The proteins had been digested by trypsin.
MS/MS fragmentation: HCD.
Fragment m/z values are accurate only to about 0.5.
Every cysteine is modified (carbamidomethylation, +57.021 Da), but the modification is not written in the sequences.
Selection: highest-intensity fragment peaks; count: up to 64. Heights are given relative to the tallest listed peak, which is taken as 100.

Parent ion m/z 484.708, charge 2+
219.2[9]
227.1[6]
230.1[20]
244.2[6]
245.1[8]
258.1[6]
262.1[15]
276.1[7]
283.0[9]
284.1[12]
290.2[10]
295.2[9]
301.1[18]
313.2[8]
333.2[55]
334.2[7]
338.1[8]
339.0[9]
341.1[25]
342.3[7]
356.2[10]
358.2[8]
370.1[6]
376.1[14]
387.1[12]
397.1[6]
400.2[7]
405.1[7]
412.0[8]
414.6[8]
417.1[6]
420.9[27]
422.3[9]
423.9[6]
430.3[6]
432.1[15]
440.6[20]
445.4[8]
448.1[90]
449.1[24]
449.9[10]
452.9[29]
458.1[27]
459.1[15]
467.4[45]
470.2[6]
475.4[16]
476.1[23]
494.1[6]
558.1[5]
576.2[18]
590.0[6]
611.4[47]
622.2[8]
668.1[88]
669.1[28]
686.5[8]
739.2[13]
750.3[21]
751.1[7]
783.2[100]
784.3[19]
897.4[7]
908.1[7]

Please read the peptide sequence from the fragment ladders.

Neutral mass 967.401 Da (precursor m/z 484.708, 2+).

Take water plus a proton (19.018) as the start and read the y series from the C-terminus:
y2 262.1: +243.1 = a gap that could be D + K/Q, or E + N, or G + W, or R + S
y3 333.2: +71.1 = A
y4 448.1: +114.9 = D
y5 611.4: +163.3 = Y
y6 668.1: +56.7 = G
y7 783.2: +115.1 = D
y8 897.4: +114.2 = N
MH+ exceeds the last y ion by 71.0, corresponding to A

b ladder, read from the N-terminal end, beginning with a proton (1.007):
b? 301.1: +300.1 = a gap that could be H + Y, or N + W
b? 358.2: +57.1 = G

Together the steps give ANDGYDA[gap 243.1], with each open stretch written as its mass.

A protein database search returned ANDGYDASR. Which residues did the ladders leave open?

243.1: SR, 243.133 by calculation
The peptide's calculated mass is 967.400 Da.

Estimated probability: 99%
Annotated peaks: {"244.2": "y2-H2O", "245.1": "y2-NH3", "262.1": "y2", "283.0": "b3-H2O", "284.1": "b3-NH3", "301.1": "b3", "333.2": "y3", "341.1": "b4-NH3", "358.2": "b4", "448.1": "y4", "449.1": "y4 iso1", "611.4": "y5", "668.1": "y6", "669.1": "y6 iso1", "783.2": "y7", "784.3": "y7 iso1", "897.4": "y8"}